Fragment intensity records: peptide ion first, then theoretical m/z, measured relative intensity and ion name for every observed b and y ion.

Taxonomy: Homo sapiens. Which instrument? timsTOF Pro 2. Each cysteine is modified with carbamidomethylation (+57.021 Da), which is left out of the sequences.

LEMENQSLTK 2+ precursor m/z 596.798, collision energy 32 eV
243.134 33 b(2)+
248.160 16 y(2)+
361.245 3 y(3)+
374.174 20 b(3)+
448.277 25 y(4)+
503.217 22 b(4)+
576.335 20 y(5)+
617.260 15 b(5)+
690.378 100 y(6)+
745.319 23 b(6)+
819.421 57 y(7)+
832.351 13 b(7)+
945.435 10 b(8)+
950.461 54 y(8)+
1079.504 33 y(9)+

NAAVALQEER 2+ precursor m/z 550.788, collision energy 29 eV
257.124 8 b(3)+
304.162 7 y(2)+
356.193 6 b(4)+
427.230 11 b(5)+
433.204 3 y(3)+
540.314 7 b(6)+
561.263 24 y(4)+
674.347 21 y(5)+
745.384 100 y(6)+
844.452 30 y(7)+
915.489 25 y(8)+
986.527 10 y(9)+

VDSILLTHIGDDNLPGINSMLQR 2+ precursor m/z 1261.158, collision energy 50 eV
641.387 60 b(6)+
879.493 98 b(8)+
918.483 100 y(8)+
992.578 74 b(9)+
1015.535 58 y(9)+
1128.619 80 y(10)+
1242.662 50 y(11)+
1506.780 74 b(14)+
1529.738 40 y(14)+

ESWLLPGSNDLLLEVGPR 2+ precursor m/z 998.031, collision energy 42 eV
329.193 29 y(3)+
403.161 56 b(3)+
428.262 28 y(4)+
516.245 86 b(4)+
557.304 27 y(5)+
629.329 100 b(5)+
670.388 38 y(6)+
726.382 44 b(6)+
783.472 17 y(7)+
870.436 52 b(8)+
896.556 25 y(8)+
1011.583 8 y(9)+
1212.589 34 b(11)+
1212.658 29 y(11)+
1269.680 44 y(12)+
1366.733 54 y(13)+
1479.817 32 y(14)+

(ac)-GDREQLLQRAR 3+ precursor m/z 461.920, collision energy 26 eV
246.156 61 y(2)+
265.662 72 y(4)++
322.204 71 y(5)++
371.167 51 b(3)+
378.746 34 y(6)++
442.775 98 y(7)++
500.210 67 b(4)+
507.296 94 y(8)++
530.316 49 y(4)+
569.802 80 b(9)++
605.320 66 b(10)++
628.269 100 b(5)+
643.400 21 y(5)+
741.353 72 b(6)+
854.437 40 b(7)+

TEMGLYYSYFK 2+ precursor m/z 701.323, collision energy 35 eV
231.098 26 b(2)+
294.181 17 y(2)+
362.138 21 b(3)+
419.159 26 b(4)+
457.245 32 y(3)+
532.244 33 b(5)+
544.277 34 y(4)+
695.307 16 b(6)+
707.340 52 y(5)+
858.370 15 b(7)+
870.403 41 y(6)+
945.402 10 b(8)+
983.487 20 y(7)+
1040.509 100 y(8)+
1171.549 53 y(9)+
1255.534 9 b(10)+
1300.592 10 y(10)+

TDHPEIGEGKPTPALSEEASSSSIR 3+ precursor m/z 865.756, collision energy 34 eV
354.141 11 b(3)+
631.804 100 b(12)++
636.331 41 y(6)+
667.333 70 y(13)++
707.368 24 y(7)+
715.849 94 b(14)++
766.384 88 y(15)++
836.411 38 y(8)+
951.974 29 y(19)++
1023.984 59 b(20)++
1052.485 71 y(10)+
1064.501 80 b(10)+
1165.570 54 y(11)+
1333.659 22 y(13)+

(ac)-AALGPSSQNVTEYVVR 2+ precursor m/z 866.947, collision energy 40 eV
274.187 39 y(2)+
298.176 92 b(3)+
355.198 48 b(4)+
373.256 25 y(3)+
452.250 26 b(5)+
536.319 61 y(4)+
539.282 11 b(6)+
626.314 13 b(7)+
665.362 20 y(5)+
754.373 4 b(8)+
766.409 100 y(6)+
865.478 9 y(7)+
868.416 5 b(9)+
967.484 51 b(10)+
979.521 42 y(8)+
1068.532 10 b(11)+
1107.579 19 y(9)+
1194.611 42 y(10)+
1197.575 11 b(12)+
1281.643 26 y(11)+
1360.638 24 b(13)+
1378.696 47 y(12)+
1435.718 33 y(13)+

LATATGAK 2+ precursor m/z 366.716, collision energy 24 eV
275.171 8 y(3)+
286.176 8 b(3)+
376.219 19 y(4)+
447.256 8 y(5)+
458.261 9 b(5)+
548.304 100 y(6)+
586.320 12 b(7)+

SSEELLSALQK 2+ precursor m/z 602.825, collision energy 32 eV
275.171 29 y(2)+
304.114 24 b(3)+
388.255 17 y(3)+
433.157 31 b(4)+
459.293 25 y(4)+
546.241 42 b(5)+
546.325 100 y(5)+
659.325 21 b(6)+
659.409 52 y(6)+
746.357 17 b(7)+
772.493 61 y(7)+
817.394 9 b(8)+
901.535 48 y(8)+
930.478 9 b(9)+
1030.578 14 y(9)+